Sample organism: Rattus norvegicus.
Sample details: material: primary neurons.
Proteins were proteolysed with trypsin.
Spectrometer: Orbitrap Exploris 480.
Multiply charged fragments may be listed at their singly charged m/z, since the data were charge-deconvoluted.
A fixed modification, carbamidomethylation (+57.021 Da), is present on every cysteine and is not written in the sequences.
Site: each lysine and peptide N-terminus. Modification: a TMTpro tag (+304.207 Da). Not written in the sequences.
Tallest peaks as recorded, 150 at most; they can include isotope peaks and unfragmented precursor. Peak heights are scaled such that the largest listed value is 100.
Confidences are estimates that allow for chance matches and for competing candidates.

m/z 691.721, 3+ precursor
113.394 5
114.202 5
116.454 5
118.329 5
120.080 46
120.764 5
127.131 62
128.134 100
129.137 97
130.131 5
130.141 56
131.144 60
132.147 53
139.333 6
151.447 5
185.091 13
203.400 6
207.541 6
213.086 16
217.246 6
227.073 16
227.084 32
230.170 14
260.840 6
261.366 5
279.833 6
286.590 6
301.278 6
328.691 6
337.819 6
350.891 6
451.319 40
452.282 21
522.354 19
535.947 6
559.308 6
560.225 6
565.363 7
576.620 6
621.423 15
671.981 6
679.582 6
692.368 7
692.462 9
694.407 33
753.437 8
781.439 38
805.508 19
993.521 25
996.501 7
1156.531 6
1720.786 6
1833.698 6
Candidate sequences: {"FLESPDFQPSVAK": "99%"}
Theoretical neutral mass: 2072.1439 Da
Intensity explained: 75%
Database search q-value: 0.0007
Protein: Serine/threonine-protein phosphatase 2A 56 kDa regulatory subunit beta isoform (Ppp2r5b, Q80W83)
Position in protein: 175-187
Labelled peaks: 451.32: y1; 522.35: y2; 621.42: y3; 805.51: y5; 452.28: b1; 565.36: b2; 694.41: b3; 781.44: b4; 993.52: b6; 185.09: SP internal; 213.09: PD internal; 120.08: immonium F; 127.13: reporter; 128.13: reporter; 129.14: reporter; 130.13: reporter; 130.14: reporter; 131.14: reporter; 132.15: reporter